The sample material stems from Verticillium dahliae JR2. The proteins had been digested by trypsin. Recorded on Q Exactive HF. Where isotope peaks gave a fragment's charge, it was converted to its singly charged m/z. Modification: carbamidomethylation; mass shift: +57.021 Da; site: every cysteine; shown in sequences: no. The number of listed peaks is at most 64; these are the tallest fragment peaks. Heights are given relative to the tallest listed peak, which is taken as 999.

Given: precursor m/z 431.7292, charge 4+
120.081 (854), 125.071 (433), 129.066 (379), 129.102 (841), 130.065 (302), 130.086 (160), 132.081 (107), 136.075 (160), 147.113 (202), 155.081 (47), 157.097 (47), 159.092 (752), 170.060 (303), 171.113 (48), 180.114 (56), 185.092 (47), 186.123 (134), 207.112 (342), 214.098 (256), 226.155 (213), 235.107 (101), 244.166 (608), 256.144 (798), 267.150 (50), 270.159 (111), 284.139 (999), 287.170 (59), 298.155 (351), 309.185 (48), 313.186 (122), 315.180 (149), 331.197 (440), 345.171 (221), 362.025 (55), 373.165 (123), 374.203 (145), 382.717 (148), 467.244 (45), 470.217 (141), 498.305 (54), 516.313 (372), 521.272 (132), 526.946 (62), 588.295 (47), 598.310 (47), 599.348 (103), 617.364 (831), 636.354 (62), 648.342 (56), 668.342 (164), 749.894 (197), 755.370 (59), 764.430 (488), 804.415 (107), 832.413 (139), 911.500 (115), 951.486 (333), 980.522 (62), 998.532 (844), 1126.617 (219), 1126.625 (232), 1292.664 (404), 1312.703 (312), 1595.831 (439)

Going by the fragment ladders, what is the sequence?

The precursor appears at m/z 431.7292 with charge 4+; its neutral mass is 1722.888 Da.

We read the y series from the C-terminus, starting from water plus a proton (19.018):
y1 147.113: +128.095 = K
y2 244.166: +97.053 = P
y3 331.197: +87.031 = S
y5 516.313: +185.116 = perhaps G + K (order unknown)
y6 617.364: +101.051 = T
y7 764.430: +147.066 = F
y8 911.500: +147.070 = F
y9 998.532: +87.032 = S
y10 1126.625: +128.093 = K
y11 1312.703: +186.078 = W
y13 1595.831: +283.128 = perhaps P + W (order unknown)
From the last y ion to the whole peptide (MH+): 128.06 = perhaps Q, or A + G (order unknown)

Together the steps give [128.06][283.128]WKSFFT[185.116]SPK, with each open stretch written as its mass.

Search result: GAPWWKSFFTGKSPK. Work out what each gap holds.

- GA: calculated 128.059, observed 128.06
- PW: calculated 283.132, observed 283.128
- GK: calculated 185.116, observed 185.116
Total: 1722.888 Da calculated, 1722.888 Da from the precursor.

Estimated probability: 99%
Ions assigned:
int PW	284.139
imm(F)	120.081
y9	998.532
y1-H2O	129.102
y6	617.364
int PW-CO	256.144
imm(W)	159.092
y2	244.166
y7	764.430
y3	331.197
y13	1595.831
b2	129.066
y5	516.313
int SF-CO	207.112
y11	1312.703
y10	1126.625
int WW-CO	345.171
y2-H2O	226.155
y1	147.113
y12 2+	749.894
y1-NH3	130.086
int WK	315.180
y7 2+	382.717
y7-NH3 2+	374.203
int PWW	470.217
int PWWKSF	832.413
int GK	186.123
int WW	373.165
y3-H2O	313.186
y8	911.500
y6-H2O	599.348
int SF	235.107
y9-H2O	980.522
int TGK	287.170
y11-NH3 2+	648.342
y5-H2O	498.305
y6 2+	309.185
int SP	185.092
int WWKS	588.295
y3-H2O 2+	157.097
int PWWK	598.310